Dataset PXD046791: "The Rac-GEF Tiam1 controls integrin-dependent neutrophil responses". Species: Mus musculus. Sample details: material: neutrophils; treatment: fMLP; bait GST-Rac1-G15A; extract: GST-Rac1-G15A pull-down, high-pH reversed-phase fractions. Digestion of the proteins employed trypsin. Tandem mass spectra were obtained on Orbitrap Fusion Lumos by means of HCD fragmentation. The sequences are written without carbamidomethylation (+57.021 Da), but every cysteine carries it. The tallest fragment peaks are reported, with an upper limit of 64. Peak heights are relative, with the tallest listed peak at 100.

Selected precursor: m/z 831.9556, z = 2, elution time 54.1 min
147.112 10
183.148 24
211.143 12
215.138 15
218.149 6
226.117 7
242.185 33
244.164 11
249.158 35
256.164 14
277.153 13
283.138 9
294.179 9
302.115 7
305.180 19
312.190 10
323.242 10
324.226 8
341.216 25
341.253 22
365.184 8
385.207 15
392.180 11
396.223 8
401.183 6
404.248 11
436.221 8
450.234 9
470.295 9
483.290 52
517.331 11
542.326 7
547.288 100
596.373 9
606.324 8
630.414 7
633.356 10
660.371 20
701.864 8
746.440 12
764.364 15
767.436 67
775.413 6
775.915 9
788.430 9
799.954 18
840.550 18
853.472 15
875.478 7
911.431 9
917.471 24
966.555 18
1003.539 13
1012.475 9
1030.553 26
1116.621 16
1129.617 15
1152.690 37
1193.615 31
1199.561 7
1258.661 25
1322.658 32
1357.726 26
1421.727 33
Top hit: LKVEYLEQLPGM[Oxidation]VK
Match confidence: 0.99
Close rivals: none
Chemical formula: C76H127N17O22S; Precursor error: -5.8 ppm; Cleavages seen: 11 of 13; Organism: Mus musculus; Neutral mass: 1661.897 Da; Residues whose order the peaks leave open: G11-V13
Fragment annotation:
| m/z | ion |
|---|---|
| 147.112 | y1 |
| 450.234 | y4 |
| 547.288 | y5 |
| 660.371 | y6 |
| 788.430 | y7 |
| 917.471 | y8 |
| 1030.553 | y9 |
| 1193.615 | y10 |
| 1322.658 | y11 |
| 1421.727 | y12 |
| 775.413 | y13^2+ |
| 242.185 | b2 |
| 341.253 | b3 |
| 470.295 | b4 |
| 633.356 | b5 |
| 746.440 | b6 |
| 875.478 | b7 |
| 1003.539 | b8 |
| 1116.621 | b9 |
| 483.290 | y5-CH4SO |
| 596.373 | y6-CH4SO |
| 853.472 | y8-CH4SO |
| 966.555 | y9-CH4SO |
| 1129.617 | y10-CH4SO |
| 1258.661 | y11-CH4SO |
| 1357.726 | y12-CH4SO |
| 323.242 | b3-H2O |
| 324.226 | b3-NH3 |
| 799.954 | precursor-CH4SO^2+ |
| 302.115 | internal PGM[Oxidation] |
| 392.180 | internal VEY |
| 396.223 | internal QLPG |
| 401.183 | internal PGM[Oxidation]V |
| 775.915 | y13^2+ iso1 |